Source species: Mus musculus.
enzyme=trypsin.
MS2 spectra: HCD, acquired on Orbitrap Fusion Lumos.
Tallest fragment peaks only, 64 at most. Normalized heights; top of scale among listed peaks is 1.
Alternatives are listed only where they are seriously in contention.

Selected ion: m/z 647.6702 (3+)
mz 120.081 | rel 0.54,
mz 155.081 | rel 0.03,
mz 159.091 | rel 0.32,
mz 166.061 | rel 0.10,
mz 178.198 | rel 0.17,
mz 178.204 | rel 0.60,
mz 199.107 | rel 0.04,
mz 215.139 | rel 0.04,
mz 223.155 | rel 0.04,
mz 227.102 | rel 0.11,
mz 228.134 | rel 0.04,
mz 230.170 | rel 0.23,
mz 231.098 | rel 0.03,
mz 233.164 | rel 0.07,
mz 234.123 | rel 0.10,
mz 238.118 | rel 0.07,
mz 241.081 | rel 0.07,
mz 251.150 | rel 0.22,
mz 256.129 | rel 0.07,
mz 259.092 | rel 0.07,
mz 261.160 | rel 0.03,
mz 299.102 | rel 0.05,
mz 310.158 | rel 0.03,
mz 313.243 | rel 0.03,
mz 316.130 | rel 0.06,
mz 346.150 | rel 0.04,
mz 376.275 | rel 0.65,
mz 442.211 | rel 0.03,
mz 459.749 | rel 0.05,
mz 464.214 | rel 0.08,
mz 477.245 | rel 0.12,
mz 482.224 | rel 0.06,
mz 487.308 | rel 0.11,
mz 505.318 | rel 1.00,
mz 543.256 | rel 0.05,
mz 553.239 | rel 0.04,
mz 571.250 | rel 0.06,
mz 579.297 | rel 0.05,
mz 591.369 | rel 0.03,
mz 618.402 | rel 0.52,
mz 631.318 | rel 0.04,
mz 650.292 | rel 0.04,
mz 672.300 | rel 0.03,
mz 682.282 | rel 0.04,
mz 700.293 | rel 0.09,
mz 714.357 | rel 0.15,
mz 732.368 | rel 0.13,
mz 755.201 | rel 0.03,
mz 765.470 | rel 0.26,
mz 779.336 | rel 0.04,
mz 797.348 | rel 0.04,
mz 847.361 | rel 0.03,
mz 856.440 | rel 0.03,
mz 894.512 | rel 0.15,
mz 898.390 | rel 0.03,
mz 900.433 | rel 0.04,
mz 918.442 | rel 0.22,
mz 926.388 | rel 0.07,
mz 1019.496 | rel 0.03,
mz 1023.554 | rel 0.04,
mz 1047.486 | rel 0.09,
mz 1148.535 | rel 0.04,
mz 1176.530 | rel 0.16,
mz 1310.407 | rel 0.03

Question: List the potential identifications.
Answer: IHPEPGTWEEFLEK[TMT6plex], high, 99%

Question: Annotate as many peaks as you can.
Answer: 120.081: F immonium, 155.081: int. PG, 159.091: W immonium, 199.107: int. PE-CO, 223.155: a2, 227.102: int. PE, 230.170: cleaved tag, 231.098: int. EE-CO, 233.164: int. FL-CO, 238.118: int. PGT-H2O, 241.081: int. EE-H2O, 251.150: b2, 256.129: int. PGT, 259.092: int. EE, 261.160: int. FL, 316.130: int. WE, 376.275: y1, 442.211: int. PGTW, 477.245: b4, 482.224: int. PEPGT, 487.308: y2-H2O, 505.318: y2, 571.250: int. PGTWE, 618.402: y3, 631.318: b6, 700.293: int. PGTWEE, 714.357: b7-H2O, 732.368: b7, 765.470: y4, 894.512: y5, 900.433: b8-H2O, 918.442: b8, 1019.496: a9, 1023.554: y6, 1047.486: b9, 1148.535: a10, 1176.530: b10

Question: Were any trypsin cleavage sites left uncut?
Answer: Count: 0.